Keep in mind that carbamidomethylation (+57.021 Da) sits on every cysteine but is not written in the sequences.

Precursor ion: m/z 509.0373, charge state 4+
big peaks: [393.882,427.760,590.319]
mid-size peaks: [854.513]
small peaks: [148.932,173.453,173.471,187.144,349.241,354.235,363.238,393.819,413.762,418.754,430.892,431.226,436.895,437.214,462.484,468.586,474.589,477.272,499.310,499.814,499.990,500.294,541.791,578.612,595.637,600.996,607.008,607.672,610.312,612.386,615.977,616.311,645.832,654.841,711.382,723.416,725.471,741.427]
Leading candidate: TLRAGLLEPEVFHLNPAR
Posterior probability: 90%
Calculated monoisotopic mass: 2032.1218 Da | Intensity explained: 81% | Cleavages seen: 6 of 17 | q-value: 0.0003 | From protein: Carnitine O-palmitoyltransferase 2, mitochondrial (Cpt2, P52825) | Organism: Mus musculus | Order taken from the database: T1-L2, R3-L6, V11-R18
Peak labels:
* 477.272 = y_8++
* 541.791 = y_9++ +E
* 590.319 = y_10++ +P
* 393.882 = y_10+++
* 654.841 = y_11++ +E
* 436.895 = y_11+++
* 711.382 = y_12++ +L
* 474.589 = y_12+++
* 607.008 = y_16+++
* 612.386 = b_6
* 725.471 = b_7 +L
* 363.238 = b_7++
* 854.513 = b_8 +E
* 427.760 = b_8++
* 645.832 = y_11-H2O++
* 354.235 = b_7-H2O++
* 418.754 = b_8-H2O++
* 187.144 = a_2

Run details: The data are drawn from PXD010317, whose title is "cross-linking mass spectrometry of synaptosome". The sample derives from Mus musculus. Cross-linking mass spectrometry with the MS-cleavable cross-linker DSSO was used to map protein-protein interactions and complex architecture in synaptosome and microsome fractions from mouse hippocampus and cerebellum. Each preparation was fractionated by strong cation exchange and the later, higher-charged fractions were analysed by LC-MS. Sample details: run type: fraction series; strain: C57BL/6; material: cerebellum; extract: synaptosome fraction; treatment: DSSO cross-linking; fraction: SCX fraction 19. Protease for the digest: trypsin. Instrument used: LTQ Orbitrap Elite. Fragmentation used: CID.